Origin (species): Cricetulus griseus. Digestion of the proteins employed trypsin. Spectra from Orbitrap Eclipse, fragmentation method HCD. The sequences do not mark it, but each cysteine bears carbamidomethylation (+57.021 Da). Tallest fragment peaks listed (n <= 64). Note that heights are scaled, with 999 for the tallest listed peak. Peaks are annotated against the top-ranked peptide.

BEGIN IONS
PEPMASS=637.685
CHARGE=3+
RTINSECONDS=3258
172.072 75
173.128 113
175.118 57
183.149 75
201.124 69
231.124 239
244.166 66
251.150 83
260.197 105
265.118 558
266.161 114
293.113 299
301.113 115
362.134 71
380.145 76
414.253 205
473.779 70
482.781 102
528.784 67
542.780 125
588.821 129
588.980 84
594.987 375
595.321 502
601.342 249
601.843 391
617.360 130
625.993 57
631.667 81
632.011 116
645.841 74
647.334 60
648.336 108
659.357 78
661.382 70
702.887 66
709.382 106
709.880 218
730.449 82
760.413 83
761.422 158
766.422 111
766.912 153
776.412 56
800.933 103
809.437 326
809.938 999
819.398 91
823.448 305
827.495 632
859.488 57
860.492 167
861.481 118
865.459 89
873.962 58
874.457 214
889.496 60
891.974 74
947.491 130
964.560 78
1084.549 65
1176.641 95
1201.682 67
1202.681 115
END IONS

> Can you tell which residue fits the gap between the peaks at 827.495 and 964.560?
The difference is 137.065, which corresponds to histidine (H), residue mass 137.059.

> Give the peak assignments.
y1 +R 175.118; y5 617.360; y6 +I 730.449; y7 +P 827.495; y7++ 414.253; y8 +H 964.560; y8++ 482.781; y10 +PD 1176.641; y10++ 588.821; y11++ +N 645.841; y13++ +EI 766.912; y14++ +L 823.448; y15++ +H 891.974; y15+++ 594.987; b2 +KH 266.161; b8 947.491; b9 +H 1084.549; b9++ 542.780; y8-H2O++ 473.779; parent-NH3+++ 632.011; y15+++ isotope 595.321

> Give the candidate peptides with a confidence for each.
KHLEINPDHPIVETLR
ID confidence: near certain
Probably mixed in: YESLTDPSKLDSGKELK/3 at m/z 637.32, with y2 260.197; b2 293.113; b3 380.145; y6 661.382; y7 776.412; y8 889.496; y11 1201.682